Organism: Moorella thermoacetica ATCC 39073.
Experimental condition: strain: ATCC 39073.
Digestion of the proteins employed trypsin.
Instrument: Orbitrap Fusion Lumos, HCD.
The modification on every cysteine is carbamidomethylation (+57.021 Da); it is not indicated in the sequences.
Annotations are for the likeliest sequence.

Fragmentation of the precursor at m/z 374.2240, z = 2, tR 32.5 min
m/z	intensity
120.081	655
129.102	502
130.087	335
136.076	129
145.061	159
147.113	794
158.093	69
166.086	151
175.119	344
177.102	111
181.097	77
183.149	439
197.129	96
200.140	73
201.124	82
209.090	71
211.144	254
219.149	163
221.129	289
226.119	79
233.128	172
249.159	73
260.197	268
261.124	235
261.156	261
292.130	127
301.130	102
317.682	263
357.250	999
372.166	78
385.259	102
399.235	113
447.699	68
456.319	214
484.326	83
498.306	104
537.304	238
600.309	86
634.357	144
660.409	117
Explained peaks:
147.113 → y1 +K
260.197 → y2 +I
357.250 → y3 +P
456.319 → y4 +V
660.409 → y6 +GF
145.061 → b2 +SG
292.130 → b3 +F
129.102 → y1-H2O
130.087 → y1-NH3
183.149 → internal PI-CO
197.129 → internal VP
211.144 → internal PI
120.081 → immonium F
Best hit: SGFVPIK
Probability correct: 0.99
PTMs: none
Matched intensity: 57%
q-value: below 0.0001
Precursor neutral mass: 746.433 Da
Order taken from the database: none